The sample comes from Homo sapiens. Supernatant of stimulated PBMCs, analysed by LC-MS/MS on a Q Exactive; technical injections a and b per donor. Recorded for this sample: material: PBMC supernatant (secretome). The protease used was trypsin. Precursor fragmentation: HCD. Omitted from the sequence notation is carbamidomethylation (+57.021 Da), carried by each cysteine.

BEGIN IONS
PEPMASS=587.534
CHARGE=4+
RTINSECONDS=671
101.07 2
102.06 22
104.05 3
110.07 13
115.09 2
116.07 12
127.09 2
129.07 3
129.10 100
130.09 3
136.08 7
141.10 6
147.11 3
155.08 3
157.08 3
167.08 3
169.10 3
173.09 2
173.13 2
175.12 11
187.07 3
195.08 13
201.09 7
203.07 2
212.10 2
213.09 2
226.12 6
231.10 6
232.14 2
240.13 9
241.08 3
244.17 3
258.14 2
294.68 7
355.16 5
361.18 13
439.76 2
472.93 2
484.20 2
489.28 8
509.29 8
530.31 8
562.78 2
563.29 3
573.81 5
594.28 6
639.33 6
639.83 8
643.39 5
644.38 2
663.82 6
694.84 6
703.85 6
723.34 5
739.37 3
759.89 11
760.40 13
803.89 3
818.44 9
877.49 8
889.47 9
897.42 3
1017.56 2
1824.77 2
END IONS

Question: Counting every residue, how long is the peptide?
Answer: A total of 21 residues.

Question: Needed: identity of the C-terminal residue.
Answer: That is arginine (R).

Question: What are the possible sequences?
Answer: EEKPAGEEAEMEKATEVKGER, 99%

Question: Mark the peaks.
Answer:
- 175.12: y1
- 361.18: y3
- 489.28: y4
- 294.68: y5^2
- 818.44: y7
- 889.47: y8
- 1017.56: y9
- 509.29: y9^2
- 573.81: y10^2
- 639.33: y11^2
- 703.85: y12^2
- 739.37: y13^2
- 803.89: y14^2
- 694.84: y12-H2O^2
- 241.08: b2-H2O
- 594.28: b6-H2O
- 723.34: b7-H2O
- 102.06: a1
- 231.10: a2
- 226.12: int. PAG
- 355.16: int. PAGE
- 484.20: int. PAGEE
- 104.05: imm(M)
- 639.83: y11^2 isotope

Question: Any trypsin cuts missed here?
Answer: 2 (after K13 and K18).

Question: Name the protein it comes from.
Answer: CapZ-interacting protein (RCSD1, Q6JBY9), residues 301 to 321.